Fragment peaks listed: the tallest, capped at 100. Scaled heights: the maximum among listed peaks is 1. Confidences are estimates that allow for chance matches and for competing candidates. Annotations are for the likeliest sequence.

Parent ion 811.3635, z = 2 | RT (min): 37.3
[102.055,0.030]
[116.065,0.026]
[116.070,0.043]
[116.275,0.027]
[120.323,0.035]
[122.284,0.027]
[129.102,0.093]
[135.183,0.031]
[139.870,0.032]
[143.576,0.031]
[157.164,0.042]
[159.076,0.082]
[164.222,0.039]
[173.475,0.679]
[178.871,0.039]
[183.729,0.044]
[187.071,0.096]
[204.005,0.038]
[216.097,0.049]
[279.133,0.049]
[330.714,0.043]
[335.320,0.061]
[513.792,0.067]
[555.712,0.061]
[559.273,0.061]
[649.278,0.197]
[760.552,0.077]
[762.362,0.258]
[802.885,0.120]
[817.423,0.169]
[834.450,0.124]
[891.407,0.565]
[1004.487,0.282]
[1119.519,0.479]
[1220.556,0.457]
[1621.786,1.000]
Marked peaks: 891.407 y7, 1119.519 y9, 1220.556 y10, 1004.487 y8, 762.362 y6, 649.278 y5, 187.071 b2, 159.076 a2, 216.097 internal SQ, 102.055 E immonium
First choice: GESQTDIEITREED
Reliability: almost certain, 99%
Also possible: nothing close
PTMs: none; Elemental formula: C64H104N18O31; Intensity explained: 45%; Bond coverage: 7 of 13; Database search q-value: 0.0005; From protein: T-complex protein 1 subunit gamma (CCT3, P49368); Residues: 250-263; Taxon: Homo sapiens; Order not shown by the fragments: G1-E2, S3-Q4, T10-D14

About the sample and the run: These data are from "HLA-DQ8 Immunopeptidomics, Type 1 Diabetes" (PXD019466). Sample: Homo sapiens. Conditions of this sample: material: B lymphoblastoid cells (EBV-transformed), HLA-DQ8 immunopurified peptides; extract: anti-HLA-DQ immunoaffinity, acid elution. No enzymatic digestion preceded the measurement of these peptides. The measurements were made on Orbitrap Fusion.